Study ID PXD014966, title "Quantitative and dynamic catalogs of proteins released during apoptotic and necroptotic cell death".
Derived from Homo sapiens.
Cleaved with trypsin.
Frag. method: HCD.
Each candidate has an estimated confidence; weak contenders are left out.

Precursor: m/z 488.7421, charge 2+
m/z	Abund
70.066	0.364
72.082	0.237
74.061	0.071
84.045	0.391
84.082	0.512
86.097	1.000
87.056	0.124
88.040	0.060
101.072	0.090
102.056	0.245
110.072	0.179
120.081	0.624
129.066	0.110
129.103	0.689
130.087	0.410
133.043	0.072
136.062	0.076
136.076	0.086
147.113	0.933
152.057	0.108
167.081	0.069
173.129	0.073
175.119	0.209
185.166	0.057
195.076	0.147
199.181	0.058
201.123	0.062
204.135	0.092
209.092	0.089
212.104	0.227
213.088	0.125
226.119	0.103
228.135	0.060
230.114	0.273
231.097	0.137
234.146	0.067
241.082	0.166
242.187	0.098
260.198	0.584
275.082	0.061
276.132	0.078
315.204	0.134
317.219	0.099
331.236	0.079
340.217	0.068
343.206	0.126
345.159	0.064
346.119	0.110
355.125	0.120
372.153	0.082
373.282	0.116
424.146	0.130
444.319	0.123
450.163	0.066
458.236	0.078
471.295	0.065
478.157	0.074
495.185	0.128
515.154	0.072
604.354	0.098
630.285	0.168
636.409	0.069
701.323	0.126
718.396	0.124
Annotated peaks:
147.113 → y1 +K
260.198 → y2 +L
373.282 → y3 +I
444.319 → y4 +A
604.354 → y5 +C(cam)
718.396 → y6 +N
129.103 → y1-H2O
130.087 → y1-NH3
242.187 → y2-H2O
241.082 → b2-H2O
355.125 → b3-H2O
515.154 → b4-H2O
102.056 → a1
231.097 → a2
345.159 → C(cam)AI internal
346.119 → NC(cam)A internal
84.045 → Imm-E-H2O
84.082 → Imm-K-NH3
86.097 → Imm-L/I
87.056 → Imm-N
133.043 → Imm-C(cam)
Ranked matches:
1. EENC(cam)AILK - 99%
Modifications: carbamidomethylation on C4; Molecular formula: C40H69N11O15S; Cleavages seen: 6 of 7; Protein: Thimet oligopeptidase (THOP1, P52888); Location: 250-257; Species: Homo sapiens; Observed mass: 975.470 Da; Stretches of unproven order: none